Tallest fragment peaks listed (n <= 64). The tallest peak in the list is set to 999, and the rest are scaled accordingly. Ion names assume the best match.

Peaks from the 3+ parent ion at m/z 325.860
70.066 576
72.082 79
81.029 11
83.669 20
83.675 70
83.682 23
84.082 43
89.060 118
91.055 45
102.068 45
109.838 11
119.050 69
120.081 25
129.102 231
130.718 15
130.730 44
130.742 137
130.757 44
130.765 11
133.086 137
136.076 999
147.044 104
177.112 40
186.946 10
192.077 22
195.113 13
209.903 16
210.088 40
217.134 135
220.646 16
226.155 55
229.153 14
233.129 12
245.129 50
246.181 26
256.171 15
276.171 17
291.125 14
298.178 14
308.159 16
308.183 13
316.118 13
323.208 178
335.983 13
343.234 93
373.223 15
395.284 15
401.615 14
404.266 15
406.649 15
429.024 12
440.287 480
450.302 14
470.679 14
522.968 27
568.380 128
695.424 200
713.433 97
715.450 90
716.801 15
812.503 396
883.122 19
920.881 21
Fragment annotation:
246.181: y2
343.234: y3
440.287: y4
220.646: y4^2+
568.380: y5
715.450: y6
812.503: y7
229.153: y2-NH3
233.129: a2
195.113: PP internal
217.134: PF-CO internal
226.155: KP internal
245.129: PF internal
276.171: FK internal
323.208: KPP internal
373.223: PFK internal
695.424: PFKPPK internal
70.066: immonium P
72.082: immonium V
84.082: immonium K-NH3
120.081: immonium F
136.076: immonium Y
Best match: YPFKPPKV (firm, 99%)
Elemental formula: C50H74N10O10; Bond coverage: 6 of 7; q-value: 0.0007

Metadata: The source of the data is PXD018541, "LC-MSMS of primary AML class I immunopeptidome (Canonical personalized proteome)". Source organism: Homo sapiens. Conditions of this sample: material: leukemic blasts; clinical group: acute myeloid leukemia; extract: MHC class I peptides. No protease digestion was performed before the peptides were measured. Recorded on Q Exactive HF.